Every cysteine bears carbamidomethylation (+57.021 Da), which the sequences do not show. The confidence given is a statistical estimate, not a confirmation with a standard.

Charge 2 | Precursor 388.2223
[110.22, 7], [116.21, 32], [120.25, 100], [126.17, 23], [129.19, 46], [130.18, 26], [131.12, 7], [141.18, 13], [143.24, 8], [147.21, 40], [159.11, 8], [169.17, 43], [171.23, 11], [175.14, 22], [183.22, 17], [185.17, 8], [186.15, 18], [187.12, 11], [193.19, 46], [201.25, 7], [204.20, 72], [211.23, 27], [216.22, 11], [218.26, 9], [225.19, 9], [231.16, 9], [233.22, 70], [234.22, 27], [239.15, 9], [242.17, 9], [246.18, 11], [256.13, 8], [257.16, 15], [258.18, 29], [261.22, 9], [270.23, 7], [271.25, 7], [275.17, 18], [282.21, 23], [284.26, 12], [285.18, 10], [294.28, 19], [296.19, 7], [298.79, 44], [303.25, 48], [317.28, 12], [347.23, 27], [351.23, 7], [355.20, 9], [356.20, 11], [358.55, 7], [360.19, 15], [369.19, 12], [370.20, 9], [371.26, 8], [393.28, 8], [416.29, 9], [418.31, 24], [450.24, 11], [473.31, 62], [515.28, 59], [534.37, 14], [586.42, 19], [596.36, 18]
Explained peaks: [(147.21, "y1"), (204.20, "y2"), (303.25, "y3"), (416.29, "y4"), (586.42, "y6"), (360.19, "b3"), (129.19, "y1-H2O"), (186.15, "y2-H2O"), (275.17, "a2"), (473.31, "y5 or b4")]
Ranking:
- [Acetyl]-M[Oxidation]IGLVGK, probability 99%
Chemical formula: C34H62N8O10S
Calculated mass: 774.4310 Da
Explained intensity: 26%
Bond coverage: 5 of 6

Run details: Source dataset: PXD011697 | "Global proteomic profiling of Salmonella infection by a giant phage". Species of origin: Salmonella phage SPN3US. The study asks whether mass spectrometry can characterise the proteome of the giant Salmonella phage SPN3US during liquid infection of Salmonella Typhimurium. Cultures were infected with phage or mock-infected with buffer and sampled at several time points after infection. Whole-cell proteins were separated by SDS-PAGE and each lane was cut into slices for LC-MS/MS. The peptides result from digestion with trypsin. Measurements were performed with Orbitrap Fusion Lumos as the instrument. Fragments were measured at unit resolution, so match them within 0.5 m/z.